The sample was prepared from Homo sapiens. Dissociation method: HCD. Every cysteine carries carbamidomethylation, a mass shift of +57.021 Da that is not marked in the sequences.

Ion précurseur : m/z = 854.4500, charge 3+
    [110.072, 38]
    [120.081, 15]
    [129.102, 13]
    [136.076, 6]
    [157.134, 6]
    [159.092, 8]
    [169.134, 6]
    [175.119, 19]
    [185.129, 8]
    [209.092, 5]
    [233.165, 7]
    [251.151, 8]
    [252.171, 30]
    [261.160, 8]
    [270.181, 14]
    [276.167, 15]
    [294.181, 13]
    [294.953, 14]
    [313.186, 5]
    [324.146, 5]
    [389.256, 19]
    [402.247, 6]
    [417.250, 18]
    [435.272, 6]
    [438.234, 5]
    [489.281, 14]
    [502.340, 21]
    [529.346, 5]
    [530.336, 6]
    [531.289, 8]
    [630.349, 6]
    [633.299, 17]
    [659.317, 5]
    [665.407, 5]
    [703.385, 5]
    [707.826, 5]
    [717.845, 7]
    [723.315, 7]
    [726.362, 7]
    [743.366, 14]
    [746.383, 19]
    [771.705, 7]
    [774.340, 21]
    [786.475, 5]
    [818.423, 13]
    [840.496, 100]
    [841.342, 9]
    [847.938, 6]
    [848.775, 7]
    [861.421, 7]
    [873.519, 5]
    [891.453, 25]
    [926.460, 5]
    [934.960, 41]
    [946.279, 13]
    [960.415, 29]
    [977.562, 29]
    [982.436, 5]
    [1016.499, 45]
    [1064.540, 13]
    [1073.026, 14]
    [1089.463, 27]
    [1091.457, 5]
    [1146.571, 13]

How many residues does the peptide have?
Length: 21 residues.

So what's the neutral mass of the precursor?
That works out to 2560.328 Da: (m/z − 1.00728) × 3.

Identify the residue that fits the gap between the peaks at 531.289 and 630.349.
Peak-to-peak difference 99.060; matches valine (V), residue mass 99.068.

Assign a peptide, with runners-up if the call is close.
#1 RLFLYSFNDNNSIHPLVEVQR 0.99

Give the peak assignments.
110.072 Imm-H, 120.081 Imm-F, 136.076 Imm-Y, 175.119 y1, 233.165 internal LF-CO, 251.151 internal IH, 261.160 internal LF, 402.247 y3, 489.281 y8^2, 530.336 b4, 531.289 y4, 630.349 y5, 703.385 y12^2, 840.496 y7, 848.775 precursor-NH3^3, 861.421 b14^2, 891.453 y15^2, 926.460 y16-NH3^2, 934.960 y16^2, 977.562 y8, 1016.499 y17^2, 1064.540 y18-NH3^2, 1073.026 y18^2, 1146.571 y19^2

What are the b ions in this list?
b4 and b14.